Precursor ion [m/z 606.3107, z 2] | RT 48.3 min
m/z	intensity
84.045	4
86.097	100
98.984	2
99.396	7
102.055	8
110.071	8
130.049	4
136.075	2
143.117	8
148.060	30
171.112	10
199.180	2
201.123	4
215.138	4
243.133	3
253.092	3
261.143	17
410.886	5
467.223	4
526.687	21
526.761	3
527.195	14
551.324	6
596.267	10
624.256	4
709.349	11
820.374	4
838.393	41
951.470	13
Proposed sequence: TLHDELEIIE
Reliability: 0.99
Also possible: none in contention
PTMs: none | Calculated monoisotopic mass: 1210.6081 Da | Share of listed intensity explained: 74% | Bonds covered: 7 of 9 | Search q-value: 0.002 | Observed mass: 1210.607 Da | Cleavage: one end was not made by the enzyme
What each peak is: 86.097 [imm L/I]; 838.393 [b7+]; 148.060 [y1+]; 261.143 [y2+]; 951.470 [b8+]; 709.349 [b6+]; 596.267 [b5+]; 110.071 [imm H]; 102.055 [imm E]; 820.374 [b7-H2O+]; 215.138 [b2+]; 467.223 [b4+]; 84.045 [imm E-H2O]; 130.049 [y1-H2O+]; 243.133 [y2-H2O+]; 253.092 [HD internal]

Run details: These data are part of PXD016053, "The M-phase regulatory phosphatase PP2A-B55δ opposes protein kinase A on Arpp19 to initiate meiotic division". The analysed material came from Xenopus laevis. Digestion of the proteins employed trypsin. The experiment used Q Exactive Plus as its mass spectrometer.